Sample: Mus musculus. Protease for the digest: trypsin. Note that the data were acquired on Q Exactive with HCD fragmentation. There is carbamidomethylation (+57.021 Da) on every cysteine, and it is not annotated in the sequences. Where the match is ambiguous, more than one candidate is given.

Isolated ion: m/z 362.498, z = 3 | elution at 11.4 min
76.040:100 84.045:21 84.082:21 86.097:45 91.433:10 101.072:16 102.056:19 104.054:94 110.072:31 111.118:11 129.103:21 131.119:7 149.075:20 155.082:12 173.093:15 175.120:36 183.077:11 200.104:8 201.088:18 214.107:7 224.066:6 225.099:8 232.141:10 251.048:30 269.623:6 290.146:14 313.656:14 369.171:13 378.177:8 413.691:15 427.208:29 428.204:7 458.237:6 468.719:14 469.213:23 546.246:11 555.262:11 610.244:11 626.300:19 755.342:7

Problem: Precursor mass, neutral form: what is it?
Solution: 1084.472 Da, from (m/z − 1.00728) × 3.

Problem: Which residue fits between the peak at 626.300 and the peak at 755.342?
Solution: Here the gap is 129.042, a match for glutamate (E) with its residue mass of 129.043.

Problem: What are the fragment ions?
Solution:
mz,ion
175.12,y1
290.15,y2
427.21,y3
214.11,y3²⁺
555.26,y4
626.30,y5
313.66,y5²⁺
755.34,y6
378.18,y6²⁺
413.69,y7²⁺
269.62,y4-NH3²⁺
369.17,y6-H2O²⁺
468.72,y8-H2O²⁺
469.21,y8-NH3²⁺
173.09,internal AE-CO
183.08,internal AE-H2O
200.10,internal QA
201.09,internal AE
84.05,immonium E-H2O
101.07,immonium Q
102.06,immonium E
104.05,immonium M
110.07,immonium H

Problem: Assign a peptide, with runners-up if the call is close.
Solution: MQAEAQHDR
Probability: 99%
Other possibilities: none found